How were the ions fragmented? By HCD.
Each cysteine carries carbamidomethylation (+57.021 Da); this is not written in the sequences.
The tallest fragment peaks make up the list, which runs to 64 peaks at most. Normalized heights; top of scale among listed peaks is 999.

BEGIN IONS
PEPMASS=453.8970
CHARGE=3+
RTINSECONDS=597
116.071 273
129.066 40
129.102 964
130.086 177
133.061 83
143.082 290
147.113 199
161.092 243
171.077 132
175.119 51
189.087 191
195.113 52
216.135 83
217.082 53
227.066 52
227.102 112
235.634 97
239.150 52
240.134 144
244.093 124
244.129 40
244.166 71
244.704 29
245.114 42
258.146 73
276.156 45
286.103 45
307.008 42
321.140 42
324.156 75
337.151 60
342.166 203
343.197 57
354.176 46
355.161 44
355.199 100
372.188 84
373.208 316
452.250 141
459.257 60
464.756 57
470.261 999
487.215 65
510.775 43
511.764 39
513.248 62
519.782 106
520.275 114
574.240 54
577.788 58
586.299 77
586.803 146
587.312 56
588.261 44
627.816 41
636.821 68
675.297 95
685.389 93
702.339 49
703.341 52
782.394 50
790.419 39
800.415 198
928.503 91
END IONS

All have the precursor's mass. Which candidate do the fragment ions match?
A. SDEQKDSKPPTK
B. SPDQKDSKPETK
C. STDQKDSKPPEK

(C)
The number of matched b and y ions is 3 for A, 2 for B and 14 for C.

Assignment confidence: almost certain
Peak labels:
129.102 → y1-H2O
130.086 → y1-NH3
147.113 → y1
161.092 → a2
171.077 → b2-H2O
189.087 → b2
195.113 → internal-PP
216.135 → internal-SK
217.082 → internal-TD
227.102 → internal-PE
235.634 → y4(2+)
244.093 → internal-DQ
244.129 → internal-KD
258.146 → y2-H2O
276.156 → y2
286.103 → b3-H2O
324.156 → internal-PPE
343.197 → y6(2+)
355.199 → y3-H2O
372.188 → internal-DQK
373.208 → y3
452.250 → y4-H2O
459.257 → internal-KDSK
464.756 → y8(2+)
470.261 → y4
487.215 → internal-DQKD
519.782 → y9-H2O(2+)
520.275 → y9-NH3(2+)
577.788 → y10-NH3(2+)
586.299 → y10(2+)
627.816 → y11-H2O(2+)
636.821 → y11(2+)
675.297 → b6
685.389 → y6
782.394 → y7-H2O
800.415 → y7
928.503 → y8